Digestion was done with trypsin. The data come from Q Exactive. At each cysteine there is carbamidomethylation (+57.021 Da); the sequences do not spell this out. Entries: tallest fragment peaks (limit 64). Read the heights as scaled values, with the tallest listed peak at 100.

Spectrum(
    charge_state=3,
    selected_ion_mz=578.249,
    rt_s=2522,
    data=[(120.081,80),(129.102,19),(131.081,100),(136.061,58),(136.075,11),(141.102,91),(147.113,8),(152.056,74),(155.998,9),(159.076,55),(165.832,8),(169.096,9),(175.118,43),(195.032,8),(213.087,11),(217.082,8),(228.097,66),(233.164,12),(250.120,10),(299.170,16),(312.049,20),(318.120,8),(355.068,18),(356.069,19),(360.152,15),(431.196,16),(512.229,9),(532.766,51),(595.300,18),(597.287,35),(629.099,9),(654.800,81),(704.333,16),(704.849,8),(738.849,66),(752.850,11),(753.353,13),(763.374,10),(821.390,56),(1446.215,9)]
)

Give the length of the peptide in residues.
It contains 14 residues.

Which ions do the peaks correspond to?
175.118 -> y1 +R | 595.300 -> y4 +FIC | 821.390 -> y6 +PE | 532.766 -> y8++ +SR | 597.287 -> y9++ +E | 654.800 -> y10++ +D | 704.333 -> y11++ +V | 159.076 -> b2 +SA | 318.120 -> y2-NH3 | 738.849 -> y12-H3PO4++ | 228.097 -> b3-H3PO4 | 131.081 -> a2 | 217.082 -> int ES | 120.081 -> immonium F

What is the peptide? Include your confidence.
* SAS(+79.97)VDESRPEFICR 99%

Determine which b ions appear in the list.
b2.